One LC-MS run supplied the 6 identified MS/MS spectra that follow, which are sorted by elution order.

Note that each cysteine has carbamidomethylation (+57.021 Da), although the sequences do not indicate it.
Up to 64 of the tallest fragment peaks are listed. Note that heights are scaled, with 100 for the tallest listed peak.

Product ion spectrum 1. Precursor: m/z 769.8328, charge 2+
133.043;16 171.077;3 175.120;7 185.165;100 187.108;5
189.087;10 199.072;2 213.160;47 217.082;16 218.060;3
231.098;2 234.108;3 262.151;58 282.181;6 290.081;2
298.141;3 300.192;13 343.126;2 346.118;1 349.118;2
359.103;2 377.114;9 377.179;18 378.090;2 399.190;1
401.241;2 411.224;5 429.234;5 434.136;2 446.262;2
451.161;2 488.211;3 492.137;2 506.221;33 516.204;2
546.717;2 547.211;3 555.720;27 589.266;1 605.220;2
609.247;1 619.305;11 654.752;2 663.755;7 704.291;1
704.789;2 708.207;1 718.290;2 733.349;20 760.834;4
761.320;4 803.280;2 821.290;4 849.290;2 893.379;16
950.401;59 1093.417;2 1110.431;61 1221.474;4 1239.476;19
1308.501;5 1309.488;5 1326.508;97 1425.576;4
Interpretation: LVSECGCNIEDSR, 0.99
Interpreted peaks: imm. C(cam) at 133.043, y1 at 175.120, a2 at 185.165, internal VS at 187.108, internal SE-CO at 189.087, internal SE-H2O at 199.072, b2 at 213.160, internal SE at 217.082, internal CG at 218.060, y2 at 262.151, b3-H2O at 282.181, internal EC at 290.081, b3 at 300.192, internal SEC-H2O at 359.103, internal SEC at 377.114, y3 at 377.179, internal CGC at 378.090, a4 at 401.241, b4-H2O at 411.224, b4 at 429.234, internal SECG at 434.136, y4-H2O at 488.211, internal CGCN at 492.137, y4 at 506.221, y9-H2O++ at 546.717, y9-NH3++ at 547.211, y9++ at 555.720, b5 at 589.266, y5 at 619.305, y11-H2O++ at 654.752, y11++ at 663.755, y12-H2O++ at 704.291, y6 at 733.349, precursor-H2O++ at 760.834, precursor-NH3++ at 761.320, y7 at 893.379, y8 at 950.401, y9 at 1110.431, y10-H2O at 1221.474, y10 at 1239.476, y11-H2O at 1308.501, y11-NH3 at 1309.488, y11 at 1326.508, y12 at 1425.576

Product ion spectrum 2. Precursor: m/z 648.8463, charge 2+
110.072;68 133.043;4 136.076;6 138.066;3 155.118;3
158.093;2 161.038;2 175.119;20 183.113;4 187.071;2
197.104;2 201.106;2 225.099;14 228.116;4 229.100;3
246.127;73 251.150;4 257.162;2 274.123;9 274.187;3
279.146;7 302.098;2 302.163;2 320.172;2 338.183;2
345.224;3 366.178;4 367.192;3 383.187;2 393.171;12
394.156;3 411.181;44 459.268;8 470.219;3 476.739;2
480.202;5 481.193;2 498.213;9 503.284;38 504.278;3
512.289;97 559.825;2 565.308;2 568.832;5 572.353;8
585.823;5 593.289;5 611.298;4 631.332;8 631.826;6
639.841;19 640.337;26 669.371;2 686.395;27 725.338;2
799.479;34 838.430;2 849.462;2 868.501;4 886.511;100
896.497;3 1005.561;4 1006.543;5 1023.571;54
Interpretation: CIHSLNLNAVR, 0.99
Interpreted peaks: imm. H at 110.072, a1 at 133.043, y1-NH3 at 158.093, y1 at 175.119, internal HS-CO at 197.104, internal HS at 225.099, a2 at 246.127, internal IH at 251.150, y2-NH3 at 257.162, b2 at 274.123, y2 at 274.187, internal IHS-H2O at 320.172, internal IHS at 338.183, y3 at 345.224, a3 at 383.187, b3-H2O at 393.171, b3 at 411.181, y4 at 459.268, a4 at 470.219, b8++ at 476.739, b4-H2O at 480.202, b4 at 498.213, y9-H2O++ at 503.284, y9++ at 512.289, y10-H2O++ at 559.825, y10++ at 568.832, y5 at 572.353, b5-H2O at 593.289, b5 at 611.298, precursor-H2O++ at 639.841, precursor-NH3++ at 640.337, y6-NH3 at 669.371, y6 at 686.395, b6 at 725.338, y7 at 799.479, b7 at 838.430, y8-H2O at 868.501, y8 at 886.511, y9-H2O at 1005.561, y9-NH3 at 1006.543, y9 at 1023.571

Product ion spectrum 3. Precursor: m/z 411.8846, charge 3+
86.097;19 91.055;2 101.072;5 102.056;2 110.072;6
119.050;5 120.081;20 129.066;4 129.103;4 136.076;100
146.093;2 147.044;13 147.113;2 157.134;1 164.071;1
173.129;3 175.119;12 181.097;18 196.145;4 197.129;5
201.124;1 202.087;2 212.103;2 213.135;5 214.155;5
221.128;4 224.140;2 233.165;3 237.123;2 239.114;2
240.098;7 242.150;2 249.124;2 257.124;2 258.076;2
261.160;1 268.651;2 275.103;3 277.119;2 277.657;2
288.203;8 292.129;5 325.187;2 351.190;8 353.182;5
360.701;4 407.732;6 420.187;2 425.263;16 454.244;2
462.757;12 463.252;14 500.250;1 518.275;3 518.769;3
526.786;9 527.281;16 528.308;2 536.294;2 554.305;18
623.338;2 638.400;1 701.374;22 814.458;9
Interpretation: YQQLFEHLR, 0.99
Interpreted peaks: imm. L/I at 86.097, imm. Q at 101.072, imm. E at 102.056, imm. H at 110.072, imm. F at 120.081, imm. Y at 136.076, y1 at 175.119, y3++ at 213.135, internal QL-CO at 214.155, internal LF-CO at 233.165, internal QL at 242.150, internal FE-CO at 249.124, internal QQ at 257.124, internal LF at 261.160, y4-H2O++ at 268.651, b2-NH3 at 275.103, internal FE at 277.119, y4++ at 277.657, y2 at 288.203, b2 at 292.129, y5++ at 351.190, y6++ at 407.732, b3 at 420.187, y3 at 425.263, y7-H2O++ at 462.757, y7-NH3++ at 463.252, y8-H2O++ at 526.786, y8-NH3++ at 527.281, y4-H2O at 536.294, y4 at 554.305, y5 at 701.374, y6 at 814.458

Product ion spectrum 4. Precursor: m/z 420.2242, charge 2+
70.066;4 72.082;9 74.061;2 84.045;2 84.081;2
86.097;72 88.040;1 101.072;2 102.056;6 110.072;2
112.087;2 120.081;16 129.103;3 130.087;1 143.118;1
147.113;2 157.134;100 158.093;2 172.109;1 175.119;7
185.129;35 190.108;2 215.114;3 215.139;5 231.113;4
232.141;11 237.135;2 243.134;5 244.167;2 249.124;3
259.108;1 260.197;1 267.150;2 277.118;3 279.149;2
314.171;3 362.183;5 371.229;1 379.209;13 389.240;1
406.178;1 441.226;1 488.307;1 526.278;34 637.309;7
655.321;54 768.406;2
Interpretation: ALEFFGR, 0.99
Interpreted peaks: imm. E-H2O at 84.045, imm. L/I at 86.097, imm. E at 102.056, imm. R-NH3 at 112.087, imm. F at 120.081, a2 at 157.134, y1-NH3 at 158.093, y1 at 175.119, b2 at 185.129, y2-NH3 at 215.114, internal LE-CO at 215.139, y2 at 232.141, internal LE at 243.134, internal EF-CO at 249.124, internal EF-H2O at 259.108, internal EF at 277.118, b3 at 314.171, y3-NH3 at 362.183, y3 at 379.209, y4 at 526.278, y5-H2O at 637.309, y5 at 655.321, y6 at 768.406

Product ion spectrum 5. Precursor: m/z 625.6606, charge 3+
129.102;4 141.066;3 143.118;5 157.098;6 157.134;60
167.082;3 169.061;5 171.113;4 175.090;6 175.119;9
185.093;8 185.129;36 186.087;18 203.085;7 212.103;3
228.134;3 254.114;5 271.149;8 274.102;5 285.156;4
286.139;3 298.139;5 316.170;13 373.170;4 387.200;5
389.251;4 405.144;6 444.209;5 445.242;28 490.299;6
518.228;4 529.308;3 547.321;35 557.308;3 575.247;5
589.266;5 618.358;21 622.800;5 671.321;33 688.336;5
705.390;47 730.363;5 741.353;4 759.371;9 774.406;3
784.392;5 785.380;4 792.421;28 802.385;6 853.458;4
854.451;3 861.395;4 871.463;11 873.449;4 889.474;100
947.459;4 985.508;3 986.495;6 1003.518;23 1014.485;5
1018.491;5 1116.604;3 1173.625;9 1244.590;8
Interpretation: AIMASDLGLNPSSAGTTIR, 0.99
Interpreted peaks: internal LG-CO at 143.118, internal PS-CO at 157.098, a2 at 157.134, internal PS-H2O at 167.082, internal LG at 171.113, internal MA-CO at 175.090, y1 at 175.119, internal PS at 185.093, b2 at 185.129, internal MA at 203.085, internal NP at 212.103, internal LN at 228.134, internal ASD at 274.102, internal GLN at 285.156, internal DLG at 286.139, b3 at 316.170, internal SDLG at 373.170, y3 at 389.251, internal MASD at 405.144, y9++ at 445.242, y4 at 490.299, y5-H2O at 529.308, y5 at 547.321, b6 at 589.266, y6 at 618.358, y7 at 705.390, b8 at 759.371, y8-H2O at 774.406, y8 at 792.421, b9-H2O at 854.451, y9-H2O at 871.463, y9 at 889.474, y10-H2O at 985.508, b10 at 986.495, y10 at 1003.518, y11 at 1116.604, y12 at 1173.625

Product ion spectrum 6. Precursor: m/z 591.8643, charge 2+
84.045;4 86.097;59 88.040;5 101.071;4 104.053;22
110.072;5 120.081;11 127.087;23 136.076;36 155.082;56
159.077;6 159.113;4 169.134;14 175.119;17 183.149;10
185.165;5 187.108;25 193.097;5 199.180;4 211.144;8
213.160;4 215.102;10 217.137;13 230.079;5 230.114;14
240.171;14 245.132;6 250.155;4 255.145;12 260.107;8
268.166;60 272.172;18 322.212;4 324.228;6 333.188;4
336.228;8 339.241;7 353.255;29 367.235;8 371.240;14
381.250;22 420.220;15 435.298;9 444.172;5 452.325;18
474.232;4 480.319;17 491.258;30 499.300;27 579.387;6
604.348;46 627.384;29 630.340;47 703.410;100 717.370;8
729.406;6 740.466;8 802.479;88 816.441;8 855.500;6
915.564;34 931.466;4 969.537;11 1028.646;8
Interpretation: GPLLVVIASTGR, 0.99
Interpreted peaks: imm. L/I at 86.097, a2 at 127.087, b2 at 155.082, internal AS at 159.077, y1 at 175.119, internal PL-CO at 183.149, internal LV-CO at 185.165, internal PL at 211.144, internal LV at 213.160, a3 at 240.171, b3-H2O at 250.155, b3 at 268.166, internal PLL at 324.228, y3 at 333.188, a4 at 353.255, b4 at 381.250, y4 at 420.220, a5 at 452.325, y5-NH3 at 474.232, b5 at 480.319, y5 at 491.258, b6 at 579.387, y6 at 604.348, y7 at 703.410, y8 at 802.479, y9 at 915.564, y10 at 1028.646
Probable co-eluting peptide: DVNDLPELLR (2+), giving b2 at 215.102, b4 at 444.172, y5 at 627.384, y6 at 740.466, y7 at 855.500, y8 at 969.537

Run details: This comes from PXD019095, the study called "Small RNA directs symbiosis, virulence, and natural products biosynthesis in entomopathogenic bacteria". Sample source (organism): Photorhabdus laumondii. Enzyme: trypsin. The spectra were recorded on Q Exactive.